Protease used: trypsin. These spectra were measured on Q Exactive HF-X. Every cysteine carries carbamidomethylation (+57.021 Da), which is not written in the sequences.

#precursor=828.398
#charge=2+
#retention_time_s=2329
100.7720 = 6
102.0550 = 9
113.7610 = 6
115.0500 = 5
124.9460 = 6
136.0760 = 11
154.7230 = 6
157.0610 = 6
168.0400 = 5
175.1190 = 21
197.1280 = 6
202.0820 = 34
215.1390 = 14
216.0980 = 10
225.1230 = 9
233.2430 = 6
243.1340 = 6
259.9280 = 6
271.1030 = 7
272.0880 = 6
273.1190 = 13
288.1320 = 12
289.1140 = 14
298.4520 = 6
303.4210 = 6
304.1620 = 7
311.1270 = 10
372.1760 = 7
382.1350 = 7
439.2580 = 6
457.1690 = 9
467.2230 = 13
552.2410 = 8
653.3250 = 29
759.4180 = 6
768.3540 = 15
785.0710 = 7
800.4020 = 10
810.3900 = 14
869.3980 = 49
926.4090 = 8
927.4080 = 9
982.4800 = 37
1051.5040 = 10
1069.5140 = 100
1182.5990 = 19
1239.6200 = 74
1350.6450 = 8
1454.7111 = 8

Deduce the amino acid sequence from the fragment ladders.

From precursor m/z 828.398 and charge 2+, the neutral mass comes to 1654.781 Da.

Start at 19.018 (water plus a proton) and follow the y series from the C-terminus:
y1 175.1190: +156.1012 = R
y2 304.1620: +129.0430 = E
y3 467.2230: +163.0610 = Y
y5 653.3250: +186.1020 = tentatively S + V, order unknown
y6 768.3540: +115.0290 = D
y7 869.3980: +101.0440 = T
y8 982.4800: +113.0820 = L/I
y9 1069.5140: +87.0340 = S
y10 1182.5990: +113.0850 = L/I
y11 1239.6200: +57.0210 = G
y13 1454.7111: +215.0911 = tentatively N + T, or Q + S, order unknown
Subtracting the last y ion from MH+: 201.08 = tentatively N + S, order unknown

b series from the N-terminal end, starting value H+ (1.007):
b2 202.0820: +201.0747 = tentatively N + S, order unknown
b3 289.1140: +87.0320 = S

The complement of y 1239.6200 lies 128.06 from b 289.1140: Q

Putting the steps together: {201.0747}SQGLSLTD{186.1020}YER. This is not a full sequence. L = Leu or Ile.

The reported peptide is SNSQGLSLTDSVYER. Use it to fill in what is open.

201.0747 = SN (calculated 201.075)
186.1020 = SV (calculated 186.100)
The peptide's calculated mass is 1654.780 Da.

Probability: 0.99
Peak identities: 102.0550 is imm. E, 136.0760 is imm. Y, 175.1190 is y1, 197.1280 is int. LT-H2O, 202.0820 is b2, 215.1390 is int. LT, 216.0980 is int. SQ, 271.1030 is b3-H2O, 272.0880 is b3-NH3, 273.1190 is int. SQG, 289.1140 is b3, 304.1620 is y2, 457.1690 is b5-NH3, 467.2230 is y3, 653.3250 is y5, 768.3540 is y6, 869.3980 is y7, 982.4800 is y8, 1051.5040 is y9-H2O, 1069.5140 is y9, 1182.5990 is y10, 1239.6200 is y11, 1350.6450 is y12-NH3, 1454.7111 is y13